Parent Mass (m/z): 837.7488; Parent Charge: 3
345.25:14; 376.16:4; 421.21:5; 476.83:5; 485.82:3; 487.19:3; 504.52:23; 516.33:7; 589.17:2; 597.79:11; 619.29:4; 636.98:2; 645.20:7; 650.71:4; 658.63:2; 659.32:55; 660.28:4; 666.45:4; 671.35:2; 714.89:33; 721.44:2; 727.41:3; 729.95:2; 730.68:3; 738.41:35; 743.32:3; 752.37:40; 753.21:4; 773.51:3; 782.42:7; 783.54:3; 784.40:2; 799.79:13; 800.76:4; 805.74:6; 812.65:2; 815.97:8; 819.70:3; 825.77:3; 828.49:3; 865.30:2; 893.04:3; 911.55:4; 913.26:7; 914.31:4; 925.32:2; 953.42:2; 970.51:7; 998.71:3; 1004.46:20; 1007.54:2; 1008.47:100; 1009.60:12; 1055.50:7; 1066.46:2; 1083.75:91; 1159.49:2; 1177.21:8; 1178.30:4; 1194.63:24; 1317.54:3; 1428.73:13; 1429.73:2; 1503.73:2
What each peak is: 619.29 [y3]; 782.42 [y4]; 911.55 [y5]; 1008.47 [y6]; 1194.63 [y7]; 597.79 [y7(2+)]; 1428.73 [y9]; 714.89 [y9(2+)]; 799.79 [y11(2+)]; 893.04 [y13(2+)]; 998.71 [y15(2+)]; 1055.50 [y16(2+)]; 1083.75 [y17(2+)]; 659.32 [b11(2+)]; 752.37 [b12(2+)]; 504.52 [y2 or y6(2+)]; 1009.60 [y6 13C]; 1429.73 [y9 13C]
Best match: (tmt)-NGNPNGEGLPHWPEYDQK(tmt) at M+1, 90%
PTMs: a TMT 6/10/11-plex tag on the N-terminus and a TMT 6/10/11-plex tag on K18 | Formula: C106[13C]8H166N28[15N]2O34 | Theoretical neutral mass: 2509.2392 Da | Share of listed intensity explained: 66% | Backbone bonds with an ion: 11 of 17

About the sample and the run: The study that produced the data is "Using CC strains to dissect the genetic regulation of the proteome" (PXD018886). Origin (species): Mus musculus. Liver proteomes from male and female mice of 58 Collaborative Cross inbred strains were profiled to study genetic and sex regulation of protein abundance and map protein QTLs. Samples were multiplexed in twelve TMT11plex sets with a pooled reference channel, each fractionated before LC-MS/MS. Experimental condition: material: liver; strain: Collaborative Cross inbred strains (mixed); mixed: 10 Collaborative Cross mice of both sexes plus pooled reference channel. Protease for the digest: trypsin. Setup: Orbitrap Fusion Lumos, CID. MS2 resolution: low (0.5 m/z tolerance).